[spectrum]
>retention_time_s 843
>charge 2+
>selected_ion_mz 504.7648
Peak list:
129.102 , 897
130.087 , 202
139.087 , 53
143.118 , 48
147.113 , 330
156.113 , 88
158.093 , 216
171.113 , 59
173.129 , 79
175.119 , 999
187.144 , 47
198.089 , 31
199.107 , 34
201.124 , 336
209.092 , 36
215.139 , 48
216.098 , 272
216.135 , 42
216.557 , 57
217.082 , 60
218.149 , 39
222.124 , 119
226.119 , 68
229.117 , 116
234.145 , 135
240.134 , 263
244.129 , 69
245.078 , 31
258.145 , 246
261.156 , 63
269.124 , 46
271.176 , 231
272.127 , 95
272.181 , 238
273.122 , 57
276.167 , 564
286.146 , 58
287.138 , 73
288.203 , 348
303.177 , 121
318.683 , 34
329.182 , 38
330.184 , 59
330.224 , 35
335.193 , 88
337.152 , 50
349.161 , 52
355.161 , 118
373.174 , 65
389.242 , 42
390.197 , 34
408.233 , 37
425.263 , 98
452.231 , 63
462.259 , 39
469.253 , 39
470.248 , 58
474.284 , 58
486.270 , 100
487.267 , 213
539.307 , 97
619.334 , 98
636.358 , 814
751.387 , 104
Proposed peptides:
- EKDPNHIR [99%]
Modified residues: none; Backbone bonds with an ion: 6 of 7; Stretches of unproven order: E1-K2
Peak annotations: 158.093 -> y1-NH3; 175.119 -> y1; 216.135 -> KD-CO internal; 240.134 -> b2-H2O; 244.129 -> KD internal; 258.145 -> b2; 271.176 -> y2-NH3; 288.203 -> y2; 318.683 -> y5²⁺; 349.161 -> PNH internal; 355.161 -> b3-H2O; 373.174 -> b3; 408.233 -> y3-NH3; 425.263 -> y3; 539.307 -> y4; 619.334 -> y5-NH3; 636.358 -> y5; 751.387 -> y6

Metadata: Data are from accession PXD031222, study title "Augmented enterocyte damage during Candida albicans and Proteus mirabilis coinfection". Species in the dataset: Candida albicans and Proteus mirabilis HI4320. Sample conditions: strain: HI4320; medium: KBM cell culture medium; treatment: none (unconditioned medium); time: 5 h. Enzymatic digestion was performed using trypsin. For these measurements the instrument was Q Exactive HF.